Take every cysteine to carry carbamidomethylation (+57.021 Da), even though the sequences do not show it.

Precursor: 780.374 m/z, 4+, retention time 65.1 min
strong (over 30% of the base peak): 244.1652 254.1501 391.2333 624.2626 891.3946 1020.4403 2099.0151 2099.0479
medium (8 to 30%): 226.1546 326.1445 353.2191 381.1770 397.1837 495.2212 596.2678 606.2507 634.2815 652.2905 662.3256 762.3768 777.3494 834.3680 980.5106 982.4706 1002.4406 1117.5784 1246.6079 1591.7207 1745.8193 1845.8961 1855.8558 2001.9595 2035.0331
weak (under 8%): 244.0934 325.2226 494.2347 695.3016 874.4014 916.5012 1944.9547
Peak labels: y2 +PK (244.1652), y3 +F (391.2333), y8 (980.5106), y9 +H (1117.5784), y10 +E (1246.6079), y15 (1845.8961), y16 +V (1944.9547), y17 +G (2001.9595), y18 +P (2099.0479), y20+++ +GE (762.3768), b3 +TSH (326.1445), b4 +A (397.1837), b5 +P (494.2347), b7 +PA (662.3256), b8 +D (777.3494), b9 +G (834.3680), b10 +G (891.3946), b11 +E (1020.4403), y2-H2O (226.1546), y18-CH4SO (2035.0331), b11-H2O (1002.4406), internal-ADG (244.0934), internal-PGV (254.1501), internal-PGVV (353.2191), internal-PPAD (381.1770), internal-PPADGG (495.2212)
Sequences that fit:
  TSHAPPADGGEPGVVEEELEHM[+15.9949]ELTVFPK (confidence 0.99)
Modifications: oxidation on M22
Elemental formula: C136H208N34O48S
Matched intensity: 73%
Bond coverage: 16 of 28
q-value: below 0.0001
From protein: FAD/NAD(P)-binding domain-containing protein (SMACR_05687, A0A8S8ZW16)
Taxon: Sordaria macrospora
Measured neutral mass: 3117.467 Da

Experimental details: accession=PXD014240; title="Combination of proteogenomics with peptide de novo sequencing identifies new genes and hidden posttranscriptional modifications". Species: Sordaria macrospora. Sample conditions: strain: R19027 (wild type); genotype: wild type; genome: PRJNA391581; material: mycelium; time: 7 days; medium: BMM liquid medium; method: trypsin digestion, pH 8. Digestion protease: trypsin.